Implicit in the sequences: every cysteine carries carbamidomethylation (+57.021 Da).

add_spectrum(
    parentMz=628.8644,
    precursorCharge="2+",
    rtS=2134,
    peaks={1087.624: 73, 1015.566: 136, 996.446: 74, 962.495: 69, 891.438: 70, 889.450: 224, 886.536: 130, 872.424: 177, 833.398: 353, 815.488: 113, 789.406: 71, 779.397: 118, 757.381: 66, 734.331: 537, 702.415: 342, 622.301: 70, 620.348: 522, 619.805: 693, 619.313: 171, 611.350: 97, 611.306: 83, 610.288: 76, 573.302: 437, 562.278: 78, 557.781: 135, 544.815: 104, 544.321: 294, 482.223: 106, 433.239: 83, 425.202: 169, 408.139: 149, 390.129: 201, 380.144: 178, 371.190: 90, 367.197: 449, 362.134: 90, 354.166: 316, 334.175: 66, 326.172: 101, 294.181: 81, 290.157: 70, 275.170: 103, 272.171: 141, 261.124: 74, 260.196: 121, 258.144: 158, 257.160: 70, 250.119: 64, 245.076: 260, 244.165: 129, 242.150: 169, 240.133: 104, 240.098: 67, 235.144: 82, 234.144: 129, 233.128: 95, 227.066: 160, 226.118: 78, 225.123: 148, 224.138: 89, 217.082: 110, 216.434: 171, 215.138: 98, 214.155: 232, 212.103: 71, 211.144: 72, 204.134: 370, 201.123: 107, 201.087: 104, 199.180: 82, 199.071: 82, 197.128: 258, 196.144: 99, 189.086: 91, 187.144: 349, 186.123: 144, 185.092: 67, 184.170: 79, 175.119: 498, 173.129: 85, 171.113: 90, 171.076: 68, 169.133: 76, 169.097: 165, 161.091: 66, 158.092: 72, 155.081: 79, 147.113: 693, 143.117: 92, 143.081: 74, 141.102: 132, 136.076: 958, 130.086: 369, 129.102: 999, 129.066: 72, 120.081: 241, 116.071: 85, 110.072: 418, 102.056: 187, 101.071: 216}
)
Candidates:
1) QLEALGQEKLK - very high
Calculated mass: 1255.7136 Da
Error: +0.5 ppm
Share of listed intensity explained: 28%
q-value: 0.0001
Species: Mus musculus
Measured neutral mass: 1255.714 Da
Peaks accounted for:
a1 101.071
imm E 102.056
y1-H2O 129.102
y1-NH3 130.086
y1 147.113
a2 214.155
b2-H2O 224.138
b2-NH3 225.123
b2 242.150
y2 260.196
b3-NH3 354.166
b3 371.190
b4-NH3 425.202
prec-NH3^2 620.348
y6 702.415
y7 815.488
y8 886.536
y9 1015.566

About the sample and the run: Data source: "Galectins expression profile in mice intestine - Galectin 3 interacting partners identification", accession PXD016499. The sample analysed here came from Mus musculus. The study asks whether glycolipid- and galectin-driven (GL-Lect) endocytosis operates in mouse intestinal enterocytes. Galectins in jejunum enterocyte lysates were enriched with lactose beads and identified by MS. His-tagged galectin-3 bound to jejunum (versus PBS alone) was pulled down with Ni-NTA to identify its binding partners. Conditions of this sample: strain: C57BL/6; material: jejunum enterocytes. Digestion was done with trypsin. The fragmentation method was HCD.